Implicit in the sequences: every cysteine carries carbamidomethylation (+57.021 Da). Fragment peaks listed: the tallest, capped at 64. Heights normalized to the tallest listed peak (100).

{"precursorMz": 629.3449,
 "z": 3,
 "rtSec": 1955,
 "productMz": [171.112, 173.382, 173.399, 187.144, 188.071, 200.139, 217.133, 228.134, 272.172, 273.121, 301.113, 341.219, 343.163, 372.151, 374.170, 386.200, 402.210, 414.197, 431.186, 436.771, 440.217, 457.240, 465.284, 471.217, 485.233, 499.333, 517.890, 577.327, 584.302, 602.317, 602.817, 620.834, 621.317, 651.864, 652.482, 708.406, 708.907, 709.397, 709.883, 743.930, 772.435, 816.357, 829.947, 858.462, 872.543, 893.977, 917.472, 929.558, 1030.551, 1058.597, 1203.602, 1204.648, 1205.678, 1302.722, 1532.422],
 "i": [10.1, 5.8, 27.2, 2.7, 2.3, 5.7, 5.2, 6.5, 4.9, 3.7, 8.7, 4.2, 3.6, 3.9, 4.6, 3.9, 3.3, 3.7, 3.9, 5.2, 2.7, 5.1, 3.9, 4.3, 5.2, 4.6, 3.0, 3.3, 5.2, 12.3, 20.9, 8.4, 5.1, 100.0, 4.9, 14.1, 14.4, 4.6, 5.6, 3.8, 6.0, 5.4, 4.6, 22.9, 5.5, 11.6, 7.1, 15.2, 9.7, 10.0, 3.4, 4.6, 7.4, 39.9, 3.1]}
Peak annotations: 171.11 b(2); 200.14 a(3); 228.13 b(3); 272.17 y(2); 301.11 int AGDG; 343.16 b(4); 374.17 int PFE; 436.77 y(7)²⁺; 465.28 y(8)²⁺; 471.22 b(6); 499.33 y(4); 584.30 b(7); 651.86 y(11)²⁺; 708.41 y(12)²⁺; 708.91 y(12)²⁺ isotope; 743.93 y(13)²⁺; 772.44 y(14)²⁺; 829.95 y(15)²⁺; 858.46 y(16)²⁺; 872.54 y(7); 893.98 y(17)²⁺; 929.56 y(8); 1058.60 y(9); 1205.68 y(10); 1302.72 y(11)
Possible peptides:
- VAGDGAIPFEGPYIVKPR	high
PTMs: none; Chemical formula: C88H136N22O24; Explained intensity: 64%; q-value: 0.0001; Organism: Ferrimicrobium acidiphilum

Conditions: The sample is from Ferrimicrobium acidiphilum DSM 19497. Experimental condition: run type: fraction series; strain: DSM 19497; material: cells; fraction: basic reverse phase fraction 11. Proteolytic enzyme: trypsin. Peptides were fragmented with HCD and the spectra were recorded on Orbitrap Fusion.